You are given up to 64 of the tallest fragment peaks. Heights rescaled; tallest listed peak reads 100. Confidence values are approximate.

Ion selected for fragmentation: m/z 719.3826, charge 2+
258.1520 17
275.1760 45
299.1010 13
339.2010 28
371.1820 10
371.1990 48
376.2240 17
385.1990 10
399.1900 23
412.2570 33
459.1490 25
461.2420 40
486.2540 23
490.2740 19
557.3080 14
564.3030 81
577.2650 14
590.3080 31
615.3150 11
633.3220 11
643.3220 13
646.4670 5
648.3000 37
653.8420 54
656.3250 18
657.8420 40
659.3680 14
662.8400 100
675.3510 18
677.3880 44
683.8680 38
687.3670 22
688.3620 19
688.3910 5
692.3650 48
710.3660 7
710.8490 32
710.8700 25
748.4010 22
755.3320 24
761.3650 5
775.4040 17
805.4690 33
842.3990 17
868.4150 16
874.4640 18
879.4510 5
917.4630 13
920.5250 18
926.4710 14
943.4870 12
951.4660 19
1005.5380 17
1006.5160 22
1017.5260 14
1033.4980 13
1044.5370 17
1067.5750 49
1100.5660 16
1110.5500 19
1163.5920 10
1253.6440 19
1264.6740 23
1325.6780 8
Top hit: LAGEFDKLSTTQK (99%)
Modified residues: none; Formula: C63H104N16O22; Theoretical neutral mass: 1436.7511 Da; Error: -0.3 ppm; Intensity explained: 44%; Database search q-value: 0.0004; Taxon: Chlamydomonas reinhardtii; Neutral mass: 1436.751 Da; Residues whose order the peaks leave open: G3-E4, S9-T10, Q12-K13
Identified fragments: 275.1760 (y2 +QK) | 376.2240 (y3 +T) | 564.3030 (y5 +ST) | 677.3880 (y6 +L) | 339.2010 (y6^2) | 805.4690 (y7 +K) | 920.5250 (y8 +D) | 1067.5750 (y9 +F) | 1253.6440 (y11 +GE) | 662.8400 (y12^2 +A) | 371.1990 (b4) | 874.4640 (b8) | 1163.5920 (b11 +STT) | 659.3680 (y6-18) | 590.3080 (y10-17^2) | 653.8420 (y12-18^2) | 943.4870 (b9-18) | 1044.5370 (b10-18) | 710.3660 (precursor-18^2) | 710.8700 (precursor-17^2)

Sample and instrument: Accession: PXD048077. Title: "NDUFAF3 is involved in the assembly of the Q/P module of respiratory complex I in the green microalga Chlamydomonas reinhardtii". The sample material stems from Chlamydomonas reinhardtii. The protein sample was treated with trypsin for digestion. Instrument for these spectra: Q Exactive.